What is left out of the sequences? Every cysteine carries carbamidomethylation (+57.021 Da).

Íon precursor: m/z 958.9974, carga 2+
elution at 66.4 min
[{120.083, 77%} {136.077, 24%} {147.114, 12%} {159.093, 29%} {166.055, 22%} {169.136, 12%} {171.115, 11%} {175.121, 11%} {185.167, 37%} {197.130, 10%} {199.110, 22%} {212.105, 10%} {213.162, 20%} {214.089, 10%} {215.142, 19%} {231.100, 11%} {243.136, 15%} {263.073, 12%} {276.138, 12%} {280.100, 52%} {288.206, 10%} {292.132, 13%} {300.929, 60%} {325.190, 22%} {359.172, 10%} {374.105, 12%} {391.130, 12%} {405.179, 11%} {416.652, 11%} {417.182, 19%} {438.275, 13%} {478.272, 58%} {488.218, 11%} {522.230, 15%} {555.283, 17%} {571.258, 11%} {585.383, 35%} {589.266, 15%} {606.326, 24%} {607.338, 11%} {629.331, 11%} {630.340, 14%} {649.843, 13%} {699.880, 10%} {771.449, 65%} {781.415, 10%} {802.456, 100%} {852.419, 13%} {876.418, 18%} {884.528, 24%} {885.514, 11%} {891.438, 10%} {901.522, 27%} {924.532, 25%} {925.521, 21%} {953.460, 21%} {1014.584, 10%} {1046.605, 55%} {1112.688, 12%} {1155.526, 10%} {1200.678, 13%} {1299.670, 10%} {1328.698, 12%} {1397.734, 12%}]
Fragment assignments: 280.100 [y2]; 159.093 [imm W]; 166.055 [y1]; 417.182 [b3]; 589.266 [b5]; 522.230 [y4]; 391.130 [y3-H2O]; 1328.698 [y11]; 263.073 [y2-NH3]; 488.218 [b4]; 571.258 [b5-H2O]; 231.100 [b2]; 891.438 [y7]
Peptide candidates:
1. TEWATPNLILQQLENM(+15.99) (confidence 0.90)
Molecular formula: C84H133N21O28S
Mass error: +23.6 ppm
Explained intensity: 17%
Cleavages seen: 8 of 15
From protein: D-alanyl carrier protein (dltC, A0AAW9JXL5)
Neutral mass: 1915.980 Da

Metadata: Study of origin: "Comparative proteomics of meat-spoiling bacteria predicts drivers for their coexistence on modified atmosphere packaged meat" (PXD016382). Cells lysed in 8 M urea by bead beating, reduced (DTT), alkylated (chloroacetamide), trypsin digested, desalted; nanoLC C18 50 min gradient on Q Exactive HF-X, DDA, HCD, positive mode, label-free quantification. Experimental condition: material: bacterial cells; medium: meat simulation medium; time: exponential growth phase. Enzyme: trypsin. Setup: Q Exactive HF-X, HCD.